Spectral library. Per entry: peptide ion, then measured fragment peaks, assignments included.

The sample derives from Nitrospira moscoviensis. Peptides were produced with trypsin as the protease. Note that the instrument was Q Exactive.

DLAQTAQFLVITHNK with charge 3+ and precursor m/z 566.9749
#1 {120.080, 61} "Imm-F"
#2 {129.102, 21} "y1-H2O"
#3 {130.064, 10}
#4 {136.075, 7}
#5 {141.101, 9}
#6 {145.096, 8} "int. TA-CO"
#7 {147.111, 9} "y1"
#8 {159.090, 6}
#9 {169.096, 8}
#10 {173.091, 9} "int. TA"
#11 {173.128, 22}
#12 {175.117, 11}
#13 {183.076, 6}
#14 {183.148, 7}
#15 {200.102, 15} "int. AQ"
#16 {201.122, 100} "a2"
#17 {201.141, 5}
#18 {221.127, 10}
#19 {226.153, 7}
#20 {229.117, 24} "b2"
#21 {231.111, 9}
#22 {235.106, 28}
#23 {252.107, 5} "int. HN"
#24 {252.132, 6}
#25 {261.156, 12} "y2"
#26 {270.144, 6}
#27 {283.139, 5} "int. AQT-H2O"
#28 {301.150, 11} "int. AQT"
#29 {351.200, 5}
#30 {369.213, 5}
#31 {387.270, 8}
#32 {398.214, 10} "y3"
#33 {458.308, 10}
#34 {499.260, 15} "y4"
#35 {559.354, 12}
#36 {612.346, 12} "y5"
#37 {711.414, 15} "y6"
#38 {824.499, 10} "y7"
#39 {861.348, 7}
#40 {971.560, 5} "y8"
Conf.: 0.99

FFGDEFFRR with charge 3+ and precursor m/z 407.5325
#1 {86.097, 12}
#2 {101.071, 4}
#3 {102.055, 3} "Imm-E"
#4 {103.054, 3}
#5 {110.071, 4}
#6 {112.087, 3} "Imm-R-NH3"
#7 {117.595, 2}
#8 {120.080, 100} "Imm-F"
#9 {127.050, 2}
#10 {129.102, 12}
#11 {130.065, 2}
#12 {141.102, 2}
#13 {153.594, 2}
#14 {158.092, 2} "y1-NH3"
#15 {159.090, 2}
#16 {175.118, 12} "y1"
#17 {187.143, 18}
#18 {209.059, 2}
#19 {210.905, 2}
#20 {212.020, 3}
#21 {215.138, 2}
#22 {226.117, 3}
#23 {262.627, 2}
#24 {267.148, 7} "a2"
#25 {274.186, 2}
#26 {302.095, 2} "int. GDE"
#27 {313.181, 3} "y4^2"
#28 {368.695, 3} "y5-H2O^2"
#29 {373.253, 5}
#30 {377.701, 12} "y5^2"
#31 {448.223, 3}
#32 {461.258, 3} "y3-NH3"
#33 {463.724, 12} "y7^2"
#34 {470.388, 2}
#35 {537.260, 10} "y8^2"
#36 {597.343, 3}
#37 {726.380, 4}
#38 {737.363, 2} "y5-NH3"
#39 {912.457, 4}
#40 {1025.547, 2}
Conf.: 0.99